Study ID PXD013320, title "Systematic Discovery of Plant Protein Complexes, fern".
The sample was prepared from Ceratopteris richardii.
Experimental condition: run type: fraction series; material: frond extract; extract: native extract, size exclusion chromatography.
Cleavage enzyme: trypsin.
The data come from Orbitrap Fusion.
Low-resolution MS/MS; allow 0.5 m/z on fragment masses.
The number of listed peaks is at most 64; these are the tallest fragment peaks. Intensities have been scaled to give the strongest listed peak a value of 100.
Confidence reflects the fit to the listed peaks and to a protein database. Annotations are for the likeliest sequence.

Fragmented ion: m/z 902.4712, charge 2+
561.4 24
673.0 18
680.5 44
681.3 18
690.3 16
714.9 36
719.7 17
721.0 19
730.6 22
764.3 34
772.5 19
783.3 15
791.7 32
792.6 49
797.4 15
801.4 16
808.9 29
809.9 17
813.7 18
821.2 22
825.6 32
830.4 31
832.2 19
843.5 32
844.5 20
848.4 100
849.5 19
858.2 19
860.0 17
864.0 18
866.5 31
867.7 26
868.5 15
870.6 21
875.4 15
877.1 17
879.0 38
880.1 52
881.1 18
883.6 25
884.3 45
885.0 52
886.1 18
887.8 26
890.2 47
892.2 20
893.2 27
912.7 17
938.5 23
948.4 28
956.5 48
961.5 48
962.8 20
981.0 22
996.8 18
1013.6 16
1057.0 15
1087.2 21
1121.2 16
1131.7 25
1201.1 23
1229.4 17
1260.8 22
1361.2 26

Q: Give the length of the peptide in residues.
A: 17 amino acid residues.

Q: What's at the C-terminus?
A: R, that is, arginine.

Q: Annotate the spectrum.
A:
y8	848.4
b9	956.5
y9	961.5
b8-H2O	825.6
b8	843.5
y11	1131.7
y5	561.4
b9-H2O	938.5
y12	1260.8
b8 isotope	844.5
y8 isotope	849.5
y6	690.3
b10	1013.6

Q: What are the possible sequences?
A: SLTELEGLLGTESEAVR (confidence 99%)